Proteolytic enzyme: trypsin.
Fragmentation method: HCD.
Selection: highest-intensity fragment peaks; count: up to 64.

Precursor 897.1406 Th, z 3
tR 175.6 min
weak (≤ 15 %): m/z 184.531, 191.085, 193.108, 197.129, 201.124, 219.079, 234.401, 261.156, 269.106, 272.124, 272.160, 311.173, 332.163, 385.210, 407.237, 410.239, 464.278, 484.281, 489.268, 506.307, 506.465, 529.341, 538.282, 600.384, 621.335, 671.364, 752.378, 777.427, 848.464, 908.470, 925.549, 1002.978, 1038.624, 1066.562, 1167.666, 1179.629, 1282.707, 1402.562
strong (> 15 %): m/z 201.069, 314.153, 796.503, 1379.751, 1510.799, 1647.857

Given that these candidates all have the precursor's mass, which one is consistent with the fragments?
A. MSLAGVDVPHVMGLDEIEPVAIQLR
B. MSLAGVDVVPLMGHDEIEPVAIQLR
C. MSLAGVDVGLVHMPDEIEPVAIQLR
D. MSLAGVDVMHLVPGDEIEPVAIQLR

The answer is C, MSLAGVDVGLVHMPDEIEPVAIQLR.

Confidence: 0.99
Matched peaks: 191.085 a2, 197.129 PV internal, 201.069 b2-H2O, 201.124 SL internal, 219.079 b2, 269.106 HM internal, 272.124 GVD internal, 272.160 SLA internal, 314.153 b3-H2O, 332.163 b3, 385.210 DVGL internal, 407.237 GLVH internal, 529.341 y4, 600.384 y5, 796.503 y7, 925.549 y8, 1038.624 y9, 1167.666 y10, 1179.629 b12, 1282.707 y11, 1379.751 y12, 1510.799 y13, 1647.857 y14